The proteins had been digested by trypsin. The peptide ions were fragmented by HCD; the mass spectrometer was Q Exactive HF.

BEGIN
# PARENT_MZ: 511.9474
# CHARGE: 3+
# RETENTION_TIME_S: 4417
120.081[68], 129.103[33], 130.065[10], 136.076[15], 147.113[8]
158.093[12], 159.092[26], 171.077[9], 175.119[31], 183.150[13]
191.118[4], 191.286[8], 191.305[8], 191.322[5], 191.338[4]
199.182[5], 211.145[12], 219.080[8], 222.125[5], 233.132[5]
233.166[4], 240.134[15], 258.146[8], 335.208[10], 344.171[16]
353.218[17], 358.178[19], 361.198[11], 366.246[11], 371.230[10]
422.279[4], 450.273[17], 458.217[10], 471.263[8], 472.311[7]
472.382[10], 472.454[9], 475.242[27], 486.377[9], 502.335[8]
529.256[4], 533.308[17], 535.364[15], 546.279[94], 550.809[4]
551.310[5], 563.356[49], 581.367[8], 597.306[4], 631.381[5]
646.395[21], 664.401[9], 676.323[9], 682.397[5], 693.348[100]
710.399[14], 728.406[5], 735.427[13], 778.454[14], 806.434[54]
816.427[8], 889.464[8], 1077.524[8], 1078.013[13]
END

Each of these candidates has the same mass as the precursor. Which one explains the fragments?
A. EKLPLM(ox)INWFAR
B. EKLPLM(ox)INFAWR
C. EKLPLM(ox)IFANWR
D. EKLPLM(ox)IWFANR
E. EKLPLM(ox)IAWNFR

C. In terms of matched b and y ions, the counts are 7 for A, 8 for B, 10 for C, 7 for D and 7 for E.

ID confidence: 0.99
Peak labels:
  175.119 y(1)
  361.198 y(2)
  475.242 y(3)
  546.279 y(4)
  693.348 y(5)
  806.434 y(6)
  258.146 b(2)
  371.230 b(3)
  581.367 b(5)
  728.406 b(6)
  158.093 y(1)-NH3
  344.171 y(2)-NH3
  458.217 y(3)-NH3
  529.256 y(4)-NH3
  676.323 y(5)-NH3
  889.464 y(7)-CH4SO
  240.134 b(2)-H2O
  353.218 b(3)-H2O
  450.273 b(4)-H2O
  563.356 b(5)-H2O
  664.401 b(6)-CH4SO
  710.399 b(6)-H2O
  183.150 internal LP-CO
  211.145 internal LP
  358.178 internal PLM(ox)
  471.263 internal LPLM(ox)
  120.081 Imm-F
  159.092 Imm-W